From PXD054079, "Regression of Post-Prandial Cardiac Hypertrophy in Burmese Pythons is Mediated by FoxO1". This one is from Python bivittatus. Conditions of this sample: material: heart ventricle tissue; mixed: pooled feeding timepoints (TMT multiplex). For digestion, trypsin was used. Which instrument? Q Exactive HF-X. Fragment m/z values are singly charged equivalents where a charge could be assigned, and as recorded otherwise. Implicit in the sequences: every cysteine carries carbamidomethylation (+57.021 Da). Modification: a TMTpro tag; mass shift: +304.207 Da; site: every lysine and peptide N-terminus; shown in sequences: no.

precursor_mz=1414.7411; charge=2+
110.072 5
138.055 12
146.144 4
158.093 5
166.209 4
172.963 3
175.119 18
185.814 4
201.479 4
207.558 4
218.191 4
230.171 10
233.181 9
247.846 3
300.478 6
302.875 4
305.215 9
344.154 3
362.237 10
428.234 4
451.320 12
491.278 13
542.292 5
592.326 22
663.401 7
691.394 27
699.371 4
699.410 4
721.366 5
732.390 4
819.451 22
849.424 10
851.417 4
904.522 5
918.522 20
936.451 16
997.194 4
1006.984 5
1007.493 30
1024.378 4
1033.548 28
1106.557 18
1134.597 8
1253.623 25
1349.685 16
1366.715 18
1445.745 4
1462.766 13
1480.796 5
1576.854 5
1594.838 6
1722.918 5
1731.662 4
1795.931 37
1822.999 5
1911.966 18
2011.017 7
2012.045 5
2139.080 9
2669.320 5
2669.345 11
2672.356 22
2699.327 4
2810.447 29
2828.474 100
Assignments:
158.093,y1-NH3
175.119,y1
305.215,tag ion
362.237,b1
491.278,b2
592.326,b3
663.401,a4
691.394,b4
721.366,y6
819.451,b5
849.424,y8
918.522,b6
936.451,y9
1007.493,y10
1033.548,b7
1106.557,y11
1134.597,b8
1253.623,y12
1349.685,b10
1366.715,y13
1445.745,b11-NH3
1462.766,b11
1722.918,b13
1795.931,y17
2828.474,parent
Rank 1: GETVQVDTTNILFVASGAFNGLDR
Chance of being right: 99%
Other candidates: none in contention
Modifications: only the fixed ones | Precursor mass error: -0.0 ppm | From protein: ATP-dependent clpX-like chaperone, mitochondrial (CLPX, A0A9F5MSP2) | Taxon: Python bivittatus | Residues whose order the peaks leave open: T9-N10, G17-A18, F19-D23